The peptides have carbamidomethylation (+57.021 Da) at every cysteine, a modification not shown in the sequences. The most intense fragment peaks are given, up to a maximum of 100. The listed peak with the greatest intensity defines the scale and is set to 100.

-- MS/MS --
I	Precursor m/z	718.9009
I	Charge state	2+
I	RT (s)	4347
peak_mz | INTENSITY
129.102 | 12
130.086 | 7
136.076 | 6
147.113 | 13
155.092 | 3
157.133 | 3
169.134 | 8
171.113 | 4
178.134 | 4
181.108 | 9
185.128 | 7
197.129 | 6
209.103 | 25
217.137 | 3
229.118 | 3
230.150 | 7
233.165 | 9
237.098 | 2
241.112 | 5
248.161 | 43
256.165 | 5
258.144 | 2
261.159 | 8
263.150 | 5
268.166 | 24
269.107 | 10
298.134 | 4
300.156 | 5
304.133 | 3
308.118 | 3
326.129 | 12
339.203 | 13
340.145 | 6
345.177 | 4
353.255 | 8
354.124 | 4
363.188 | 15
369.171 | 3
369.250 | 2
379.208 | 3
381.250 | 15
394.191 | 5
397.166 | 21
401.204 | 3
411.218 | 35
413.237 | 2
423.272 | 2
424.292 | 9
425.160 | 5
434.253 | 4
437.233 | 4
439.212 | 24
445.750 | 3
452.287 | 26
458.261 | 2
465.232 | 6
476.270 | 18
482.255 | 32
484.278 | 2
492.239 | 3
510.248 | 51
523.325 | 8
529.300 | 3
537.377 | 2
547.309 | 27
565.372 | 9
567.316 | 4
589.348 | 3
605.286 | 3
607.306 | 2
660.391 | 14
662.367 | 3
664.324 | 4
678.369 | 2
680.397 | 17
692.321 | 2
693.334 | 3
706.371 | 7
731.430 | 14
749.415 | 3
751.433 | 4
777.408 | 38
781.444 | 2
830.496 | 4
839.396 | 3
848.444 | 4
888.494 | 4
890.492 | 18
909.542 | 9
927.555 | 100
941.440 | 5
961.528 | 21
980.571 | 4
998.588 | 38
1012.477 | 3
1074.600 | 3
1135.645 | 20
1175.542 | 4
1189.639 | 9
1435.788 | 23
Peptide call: IGMHAPVAIALDTK (0.99)
Formula: C64H109N17O18S
Calculated monoisotopic mass: 1435.7857 Da
Mass error: +1.1 ppm
Bond coverage: 12 of 13
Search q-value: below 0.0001
Observed mass: 1435.787 Da
Order not fixed by the main ion series: I1-G2
Marked peaks:
147.113 y1+ +K
248.161 y2+ +T
363.188 y3+ +D
476.270 y4+ +L
547.309 y5+ +A
660.391 y6+ +I
731.430 y7+ +A
830.496 y8+ +V
927.555 y9+ +P
998.588 y10+ +A
1135.645 y11+ +H
171.113 b2+ +IG
439.212 b4+ +MH
510.248 b5+ +A
607.306 b6+ +P
706.371 b7+ +V
777.408 b8+ +A
890.492 b9+ +I
445.750 b9++
961.528 b10+ +A
1189.639 b12+ +LD
129.102 y1-H2O+
130.086 y1-NH3+
230.150 y2-H2O+
345.177 y3-H2O+
458.261 y4-H2O+
529.300 y5-H2O+
909.542 y9-H2O+
980.571 y10-H2O+
492.239 b5-H2O+
411.218 a4+
482.255 a5+
749.415 a8+
157.133 internal AI-CO
169.134 internal PV-CO
181.108 internal HA-CO
185.128 internal AI
197.129 internal PV
209.103 internal HA
229.118 internal LD
241.112 internal MH-CO
256.165 internal AIA
268.166 internal APV
269.107 internal MH
300.156 internal ALD
326.129 internal GMH
339.203 internal APVA
340.145 internal MHA
369.250 internal AIAL
381.250 internal PVAI
397.166 internal GMHA
401.204 internal ALDT
413.237 internal IALD
452.287 internal PVAIA
565.372 internal PVAIAL

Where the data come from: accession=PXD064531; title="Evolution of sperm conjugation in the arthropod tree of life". Peptides were produced with trypsin as the protease. Analysis was carried out on Orbitrap Fusion Lumos.